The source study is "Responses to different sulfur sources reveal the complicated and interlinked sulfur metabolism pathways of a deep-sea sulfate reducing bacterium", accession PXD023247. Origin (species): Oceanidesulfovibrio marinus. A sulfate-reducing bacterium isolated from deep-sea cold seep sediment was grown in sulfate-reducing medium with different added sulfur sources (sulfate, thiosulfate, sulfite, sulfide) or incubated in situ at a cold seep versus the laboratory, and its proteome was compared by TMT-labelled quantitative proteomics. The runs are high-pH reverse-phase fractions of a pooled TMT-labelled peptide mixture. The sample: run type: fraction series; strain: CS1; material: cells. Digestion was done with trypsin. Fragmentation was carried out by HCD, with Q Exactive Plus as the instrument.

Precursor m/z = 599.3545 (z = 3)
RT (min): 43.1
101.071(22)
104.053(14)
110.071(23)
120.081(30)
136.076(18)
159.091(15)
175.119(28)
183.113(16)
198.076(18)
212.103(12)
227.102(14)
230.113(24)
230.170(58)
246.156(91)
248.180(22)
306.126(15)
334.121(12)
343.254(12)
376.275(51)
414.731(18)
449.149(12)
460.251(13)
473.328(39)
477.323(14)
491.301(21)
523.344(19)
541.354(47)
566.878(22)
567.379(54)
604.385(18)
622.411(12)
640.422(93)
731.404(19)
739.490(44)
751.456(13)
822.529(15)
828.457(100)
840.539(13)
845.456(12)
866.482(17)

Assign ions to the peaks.
ion	m/z
y1	175.119
y2	246.156
y4	460.251
y7	731.404
y8	828.457
y8²⁺	414.731
b3	541.354
b4	640.422
b5	739.490
b6	840.539
b3-H2O	523.344
b4-H2O	622.411
b6-H2O	822.529
internal-TQ-H2O	212.103
internal-TQ	230.113
imm(Q)	101.071
tag ion	230.170

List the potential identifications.
(+229.16)-PLTVVTQPGTIVDAR
Estimated confidence: fairly high, 95%

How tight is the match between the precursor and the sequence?
The theoretical value, m/z 599.3542, yields a relative error of +0.6 ppm.

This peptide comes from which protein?
Hydantoinase B/oxoprolinase family protein (E8L03_14580, A0ABX6NHM8), residues 311 to 325 (shared; other genes: 1).

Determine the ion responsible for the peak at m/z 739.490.
The identity of the m/z 739.490 peak is b5: the first 5 residues (PLTVV), charge 1+.